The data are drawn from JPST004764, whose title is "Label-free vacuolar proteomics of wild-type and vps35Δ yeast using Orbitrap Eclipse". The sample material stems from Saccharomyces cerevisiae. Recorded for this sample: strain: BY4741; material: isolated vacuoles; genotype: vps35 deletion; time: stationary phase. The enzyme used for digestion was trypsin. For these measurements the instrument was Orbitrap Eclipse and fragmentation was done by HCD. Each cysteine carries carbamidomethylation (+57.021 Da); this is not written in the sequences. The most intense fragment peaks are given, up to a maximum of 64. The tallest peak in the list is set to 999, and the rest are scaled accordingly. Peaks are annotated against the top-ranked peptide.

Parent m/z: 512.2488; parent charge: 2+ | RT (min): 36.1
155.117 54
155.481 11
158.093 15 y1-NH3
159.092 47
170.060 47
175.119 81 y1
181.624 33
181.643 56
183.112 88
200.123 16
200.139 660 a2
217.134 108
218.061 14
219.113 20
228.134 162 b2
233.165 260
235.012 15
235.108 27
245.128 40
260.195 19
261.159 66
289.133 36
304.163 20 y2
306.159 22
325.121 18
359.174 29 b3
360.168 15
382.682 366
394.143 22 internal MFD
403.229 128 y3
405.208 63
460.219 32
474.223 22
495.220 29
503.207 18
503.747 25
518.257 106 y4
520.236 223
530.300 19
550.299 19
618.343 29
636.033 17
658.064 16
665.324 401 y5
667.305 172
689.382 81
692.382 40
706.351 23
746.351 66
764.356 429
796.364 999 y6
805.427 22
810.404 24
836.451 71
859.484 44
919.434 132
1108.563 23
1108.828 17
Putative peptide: NIMFDVER [0.99]
Modifications: none
Precursor error: -2.4 ppm
Intensity explained: 46%
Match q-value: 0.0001
Protein match: Seventh homolog of septin 1 (SHS1, Q07657)
Taxon: Saccharomyces cerevisiae
Neutral mass: 1022.483 Da
Order taken from the database: N1-I2